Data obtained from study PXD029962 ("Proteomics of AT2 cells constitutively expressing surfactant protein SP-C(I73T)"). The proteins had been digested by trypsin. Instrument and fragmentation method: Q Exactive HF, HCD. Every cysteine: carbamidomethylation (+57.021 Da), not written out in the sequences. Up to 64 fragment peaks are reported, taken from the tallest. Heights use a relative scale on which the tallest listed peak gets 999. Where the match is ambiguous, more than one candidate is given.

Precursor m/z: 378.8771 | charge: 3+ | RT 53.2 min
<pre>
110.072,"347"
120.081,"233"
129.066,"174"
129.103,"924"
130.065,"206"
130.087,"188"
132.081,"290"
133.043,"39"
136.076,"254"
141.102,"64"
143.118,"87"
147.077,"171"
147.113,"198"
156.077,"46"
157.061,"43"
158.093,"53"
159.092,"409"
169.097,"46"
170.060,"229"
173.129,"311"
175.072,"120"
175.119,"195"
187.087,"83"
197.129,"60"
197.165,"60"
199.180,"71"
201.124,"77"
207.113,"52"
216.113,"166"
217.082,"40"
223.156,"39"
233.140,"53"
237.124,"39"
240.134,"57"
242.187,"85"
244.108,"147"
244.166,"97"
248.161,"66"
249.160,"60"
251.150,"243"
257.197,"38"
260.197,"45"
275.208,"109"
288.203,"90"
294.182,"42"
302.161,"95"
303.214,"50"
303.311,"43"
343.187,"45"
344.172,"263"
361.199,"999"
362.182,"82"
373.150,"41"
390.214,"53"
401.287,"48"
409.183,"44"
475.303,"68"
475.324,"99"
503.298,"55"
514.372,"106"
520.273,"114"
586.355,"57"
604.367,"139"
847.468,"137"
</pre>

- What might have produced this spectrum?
  SSLGWESLKK
Confidence: 99%

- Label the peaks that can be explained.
  y1-H2O 129.103 | y1-NH3 130.087 | a2 147.077 | y1 147.113 | b2-H2O 157.061 | immonium W 159.092 | b2 175.072 | y2-H2O 257.197 | y2 275.208 | y4 475.324 | y5-H2O 586.355 | y5 604.367 | y7 847.468

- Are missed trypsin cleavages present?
  1 skipped, after K9.

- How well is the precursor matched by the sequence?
  Using the theoretical m/z of 378.8766, one obtains an error of +1.2 ppm.